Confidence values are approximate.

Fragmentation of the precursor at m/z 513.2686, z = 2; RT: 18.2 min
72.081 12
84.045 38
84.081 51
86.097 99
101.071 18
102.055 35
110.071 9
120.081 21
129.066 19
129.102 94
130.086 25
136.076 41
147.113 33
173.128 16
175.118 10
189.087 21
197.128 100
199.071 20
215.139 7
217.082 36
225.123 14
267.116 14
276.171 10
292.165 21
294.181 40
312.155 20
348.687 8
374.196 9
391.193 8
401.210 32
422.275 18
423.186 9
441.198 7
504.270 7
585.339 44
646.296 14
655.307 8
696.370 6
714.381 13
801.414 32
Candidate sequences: {"(pyro)-QISEYKFK": "99%"}
Mods: cyclisation to pyroglutamate on the N-terminus | Monoisotopic mass: 1024.5229 Da | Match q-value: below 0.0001 | Protein: Leucine-rich repeat flightless-interacting protein 2 (LRRFIP2, Q9Y608) | Residues: 629-636 | Species: Homo sapiens
Peak identities: 147.113 -> y1, 294.181 -> y2, 422.275 -> y3, 585.339 -> y4, 714.381 -> y5, 801.414 -> y6, 401.210 -> y6(2+), 225.123 -> b2, 312.155 -> b3, 441.198 -> b4, 129.102 -> y1-H2O, 130.086 -> y1-NH3, 276.171 -> y2-H2O, 696.370 -> y5-H2O, 348.687 -> y5-H2O(2+), 423.186 -> b4-H2O, 84.045 -> a1, 197.128 -> a2, 189.087 -> internal SE-CO, 199.071 -> internal SE-H2O, 217.082 -> internal SE, 292.165 -> internal YK, 84.081 -> imm(K-NH3), 86.097 -> imm(L/I), 101.071 -> imm(Q), 102.055 -> imm(E), 120.081 -> imm(F), 136.076 -> imm(Y)

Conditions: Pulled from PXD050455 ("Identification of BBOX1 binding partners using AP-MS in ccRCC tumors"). The analysed material came from Homo sapiens. The study tests whether BBOX1, a carnitine-synthesis hydroxylase that is underexpressed in clear cell renal cell carcinoma, acts as a tumor suppressor. HA-tag immunoprecipitation followed by mass spectrometry was run on xenograft tumors grown from ccRCC cells with or without BBOX1 expression, to find BBOX1 binding partners. The sample: material: cell-derived xenograft tumor; extract: HA-agarose immunoprecipitate, tryptic digest. Digestion of the proteins employed trypsin. These are HCD spectra acquired on Q Exactive HF.